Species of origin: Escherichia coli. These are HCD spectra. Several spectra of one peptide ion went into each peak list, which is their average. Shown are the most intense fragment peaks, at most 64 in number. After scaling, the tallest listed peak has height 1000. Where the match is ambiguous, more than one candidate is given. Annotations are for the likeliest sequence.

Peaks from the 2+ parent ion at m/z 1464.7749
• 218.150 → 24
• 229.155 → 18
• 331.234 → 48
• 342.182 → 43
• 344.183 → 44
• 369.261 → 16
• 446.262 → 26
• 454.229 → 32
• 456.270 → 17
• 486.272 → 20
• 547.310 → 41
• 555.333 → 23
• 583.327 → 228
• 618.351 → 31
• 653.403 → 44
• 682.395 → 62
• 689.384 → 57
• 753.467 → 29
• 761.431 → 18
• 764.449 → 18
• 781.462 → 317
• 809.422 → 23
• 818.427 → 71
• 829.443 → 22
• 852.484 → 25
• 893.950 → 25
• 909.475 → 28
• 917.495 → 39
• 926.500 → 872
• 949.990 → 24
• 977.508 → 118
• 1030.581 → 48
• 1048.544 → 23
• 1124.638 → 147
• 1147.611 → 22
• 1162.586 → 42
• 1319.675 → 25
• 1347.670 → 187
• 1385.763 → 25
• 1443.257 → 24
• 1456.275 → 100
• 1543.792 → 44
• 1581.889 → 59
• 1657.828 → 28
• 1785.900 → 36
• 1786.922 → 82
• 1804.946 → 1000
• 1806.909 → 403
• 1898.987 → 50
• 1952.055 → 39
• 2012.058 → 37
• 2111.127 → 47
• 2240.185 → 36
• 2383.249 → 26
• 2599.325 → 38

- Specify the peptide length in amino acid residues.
  The peptide has 27 residues.

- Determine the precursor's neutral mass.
  The neutral mass is 2927.535 Da, from (m/z − 1.00728) × 2.

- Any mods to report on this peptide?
  No modifications to list.

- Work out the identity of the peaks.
  y(2) 218.150
y(3) 331.234
y(4) 446.262
y(5) 547.310
y(6) 618.351
y(7) 689.384
y(8) 818.427
y(9) 917.495
y(10) 1030.581
y(13) 1385.763
y(15) 1581.889
y(19) 1952.055
b(3) 369.261
b(6) 761.431
b(8) 977.508
b(9) 1048.544
b(10) 1162.586
b(12) 1347.670
b(14) 1543.792
b(15) 1657.828
b(16) 1785.900
b(17) 1898.987
b(17) 2+ 949.990
b(18) 2012.058
b(19) 2111.127
b(20) 2240.185
a(12) 1319.675
parent-NH3 2+ 1456.275
VNQ internal 342.182

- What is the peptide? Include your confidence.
  RLVTYQTDANGQPVNQILVEAATDIAK
Confidence: 99%
Other possibilities: none close

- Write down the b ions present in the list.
  b3, b6, b8, b9, b10, b12, b14, b15, b16, b17, b18, b19 and b20.